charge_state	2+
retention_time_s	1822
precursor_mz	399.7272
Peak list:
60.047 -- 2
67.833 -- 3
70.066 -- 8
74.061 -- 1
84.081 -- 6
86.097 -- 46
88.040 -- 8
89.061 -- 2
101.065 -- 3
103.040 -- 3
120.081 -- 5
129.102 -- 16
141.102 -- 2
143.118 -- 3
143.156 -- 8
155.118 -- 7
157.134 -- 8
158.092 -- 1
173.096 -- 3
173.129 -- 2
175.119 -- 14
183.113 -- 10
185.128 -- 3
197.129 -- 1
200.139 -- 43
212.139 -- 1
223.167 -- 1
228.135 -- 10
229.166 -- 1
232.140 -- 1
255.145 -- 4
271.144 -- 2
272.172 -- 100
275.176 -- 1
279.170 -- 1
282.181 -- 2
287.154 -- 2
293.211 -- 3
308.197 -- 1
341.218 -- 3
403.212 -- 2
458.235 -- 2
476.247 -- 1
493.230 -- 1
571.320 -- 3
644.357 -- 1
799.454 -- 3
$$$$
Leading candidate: NLLADPR
Confidence in the match: moderate
Assigned peaks: 272.172 = y(2); 86.097 = imm. L/I; 200.139 = a(2); 175.119 = y(1); 228.135 = b(2); 157.134 = int(LA-CO); 70.066 = imm. P; 88.040 = imm. D; 255.145 = y(2)-NH3; 341.218 = b(3); 185.128 = int(LA); 571.320 = y(5); 458.235 = y(4); 158.092 = y(1)-NH3

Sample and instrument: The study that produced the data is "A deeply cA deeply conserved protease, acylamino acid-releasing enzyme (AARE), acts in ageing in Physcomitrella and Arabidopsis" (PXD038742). Sample conditions: organism: Physcomitrella patens. Protein cleavage by trypsin. Instrument of acquisition: Q Exactive.